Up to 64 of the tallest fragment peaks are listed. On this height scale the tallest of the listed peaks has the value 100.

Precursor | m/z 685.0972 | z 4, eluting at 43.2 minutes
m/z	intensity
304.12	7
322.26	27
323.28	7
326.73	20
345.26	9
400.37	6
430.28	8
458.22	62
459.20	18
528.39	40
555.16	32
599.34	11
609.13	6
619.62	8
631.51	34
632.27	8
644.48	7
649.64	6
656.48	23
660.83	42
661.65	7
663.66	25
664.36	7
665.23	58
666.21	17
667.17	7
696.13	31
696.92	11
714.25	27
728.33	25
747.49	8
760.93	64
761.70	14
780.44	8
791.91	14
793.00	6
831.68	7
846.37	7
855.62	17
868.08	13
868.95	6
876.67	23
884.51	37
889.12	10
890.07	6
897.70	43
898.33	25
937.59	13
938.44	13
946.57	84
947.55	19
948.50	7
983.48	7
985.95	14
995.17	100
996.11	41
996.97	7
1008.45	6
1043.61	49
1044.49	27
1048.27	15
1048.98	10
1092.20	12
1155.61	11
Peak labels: 400.37 y3 | 322.26 y5++ | 665.23 y11++ | 714.25 y12++ | 791.91 y13++ | 528.39 y13+++ | 897.70 y15++ | 599.34 y15+++ | 946.57 y16++ | 631.51 y16+++ | 995.17 y17++ | 663.66 y17+++ | 1043.61 y18++ | 1092.20 y19++ | 760.93 y20+++ | 345.26 b1 | 458.22 b2 | 555.16 b3 | 846.37 b6 | 1155.61 b9 | 983.48 b16++ | 1048.27 b17++ | 780.44 b19+++ | 889.12 y15-H2O++ | 937.59 y16-H2O++ | 985.95 y17-H2O++ | 430.28 a2 | 656.48 b10++ or y11-H2O++ | 696.13 y18+++ or b11-H2O++ | 459.20 b2 13C
What it could be:
* [+229.1629]-DLPPPPPPDRPY[+79.9663]SVGAESRPQR [0.98]
Calculated mass: 2736.3588 Da
Cleavages seen: 13 of 21
Taxon: Homo sapiens
Neutral mass: 2736.360 Da
Residues the ladder does not order: P8-D9, Y12-A16, S18-R19, P20-R22

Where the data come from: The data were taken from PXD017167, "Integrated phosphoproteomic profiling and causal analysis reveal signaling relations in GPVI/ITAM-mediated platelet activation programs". Species sampled: Homo sapiens. The study maps phosphorylation signaling events during GPVI/ITAM-mediated stimulation of human platelets using a TMT-based phosphoproteomics workflow with causal inference analysis. Washed platelets from healthy donors were stimulated with the GPVI agonist CRP-XL under two conditions (with or without secondary-mediator inhibitors, both with Integrilin), and the multiplexed samples were enriched for phosphotyrosine peptides and then for phosphopeptides with TiO2. The sample: material: washed platelets; clinical group: healthy; extract: phosphotyrosine immunoaffinity enriched peptides. Digested with trypsin. Fragmentation mode: CID. Fragment masses are of low resolution, good to about 0.5 m/z.